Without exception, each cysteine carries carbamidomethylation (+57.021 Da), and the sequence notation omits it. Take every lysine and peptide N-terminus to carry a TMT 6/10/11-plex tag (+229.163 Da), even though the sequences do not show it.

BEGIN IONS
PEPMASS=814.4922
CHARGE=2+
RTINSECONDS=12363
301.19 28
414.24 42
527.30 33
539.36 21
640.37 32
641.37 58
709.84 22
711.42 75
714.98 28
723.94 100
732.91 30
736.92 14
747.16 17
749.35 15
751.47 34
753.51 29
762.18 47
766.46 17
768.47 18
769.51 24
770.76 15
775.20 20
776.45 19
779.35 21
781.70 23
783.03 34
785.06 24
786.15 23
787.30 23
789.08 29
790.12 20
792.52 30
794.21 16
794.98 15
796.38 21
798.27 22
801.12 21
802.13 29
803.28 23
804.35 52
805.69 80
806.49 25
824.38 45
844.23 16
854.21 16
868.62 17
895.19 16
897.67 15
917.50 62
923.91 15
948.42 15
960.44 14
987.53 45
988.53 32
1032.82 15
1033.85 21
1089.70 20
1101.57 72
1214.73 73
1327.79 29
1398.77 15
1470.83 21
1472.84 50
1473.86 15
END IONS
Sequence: AILNYIATKY (99%)
Modified residues: only the fixed ones | Formula: C72[13C]8H128N14[15N]2O19 | Share of listed intensity explained: 45% | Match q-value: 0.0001 | Observed mass: 1626.970 Da
Fragment annotation: b1 at 301.19, b2 at 414.24, b3 at 527.30, y2 at 539.36, y3 at 640.37, b4 at 641.37, y4 at 711.42, b9^2 at 723.94, b5 at 804.35, parent-H2O^2 at 805.69, y5 at 824.38, b6 at 917.50, y6 at 987.53, b8 at 1089.70, y7 at 1101.57, y8 at 1214.73, y9 at 1327.79

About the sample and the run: The origin of the sample is Rattus norvegicus. Conditions of this sample: strain: Han Wistar (RjHan:WI); time: 12 weeks on diet; diet: CDAA and CSAA animals mixed in one TMT plex. Cleaved with trypsin. Peptides were fragmented with CID and the spectra were recorded on Orbitrap Fusion Lumos. Low-resolution MS/MS; allow 0.5 m/z on fragment masses.